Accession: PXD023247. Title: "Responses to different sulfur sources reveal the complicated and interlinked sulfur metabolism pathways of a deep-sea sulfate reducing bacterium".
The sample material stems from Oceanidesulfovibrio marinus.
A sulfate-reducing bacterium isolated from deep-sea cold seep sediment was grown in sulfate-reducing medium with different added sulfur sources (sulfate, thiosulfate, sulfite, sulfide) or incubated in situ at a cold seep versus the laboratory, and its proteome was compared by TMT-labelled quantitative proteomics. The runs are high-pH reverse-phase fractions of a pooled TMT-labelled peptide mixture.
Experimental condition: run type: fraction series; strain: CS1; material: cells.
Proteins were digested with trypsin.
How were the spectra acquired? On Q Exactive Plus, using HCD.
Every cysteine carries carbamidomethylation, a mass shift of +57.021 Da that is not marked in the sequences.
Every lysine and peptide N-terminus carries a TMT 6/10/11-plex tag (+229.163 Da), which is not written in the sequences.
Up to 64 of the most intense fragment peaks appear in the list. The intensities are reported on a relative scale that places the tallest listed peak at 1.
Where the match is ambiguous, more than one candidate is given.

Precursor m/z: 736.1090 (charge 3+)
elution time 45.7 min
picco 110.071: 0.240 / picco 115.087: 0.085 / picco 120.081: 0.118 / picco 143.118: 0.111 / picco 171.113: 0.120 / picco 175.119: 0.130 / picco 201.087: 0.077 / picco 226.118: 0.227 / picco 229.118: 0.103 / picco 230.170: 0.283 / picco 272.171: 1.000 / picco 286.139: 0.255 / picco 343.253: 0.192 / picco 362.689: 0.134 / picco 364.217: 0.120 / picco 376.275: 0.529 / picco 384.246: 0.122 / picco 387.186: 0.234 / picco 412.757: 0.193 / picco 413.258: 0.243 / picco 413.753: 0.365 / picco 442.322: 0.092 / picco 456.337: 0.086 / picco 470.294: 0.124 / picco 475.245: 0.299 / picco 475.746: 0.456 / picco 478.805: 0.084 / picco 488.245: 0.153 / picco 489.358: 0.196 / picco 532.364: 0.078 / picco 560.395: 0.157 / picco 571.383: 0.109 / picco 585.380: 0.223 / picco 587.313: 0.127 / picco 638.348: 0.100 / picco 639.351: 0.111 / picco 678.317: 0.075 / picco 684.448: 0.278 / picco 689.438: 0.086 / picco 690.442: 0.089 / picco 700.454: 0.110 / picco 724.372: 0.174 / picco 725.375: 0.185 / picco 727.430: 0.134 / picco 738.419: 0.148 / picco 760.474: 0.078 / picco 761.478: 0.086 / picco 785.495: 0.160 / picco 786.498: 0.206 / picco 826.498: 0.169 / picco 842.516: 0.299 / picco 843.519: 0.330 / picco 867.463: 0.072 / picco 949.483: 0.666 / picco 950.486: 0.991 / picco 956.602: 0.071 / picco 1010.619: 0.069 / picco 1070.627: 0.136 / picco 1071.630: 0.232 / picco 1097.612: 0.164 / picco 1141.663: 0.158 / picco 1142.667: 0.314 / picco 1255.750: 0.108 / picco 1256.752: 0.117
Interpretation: AQNALVLAVPADNPAGVK, moderate
Neutral mass: 2205.305 Da
Ions assigned:
230.170  cleaved tag
376.275  y1
532.364  y3
700.454  y5
727.430  b5
826.498  b6
1010.619  b8
1097.612  y9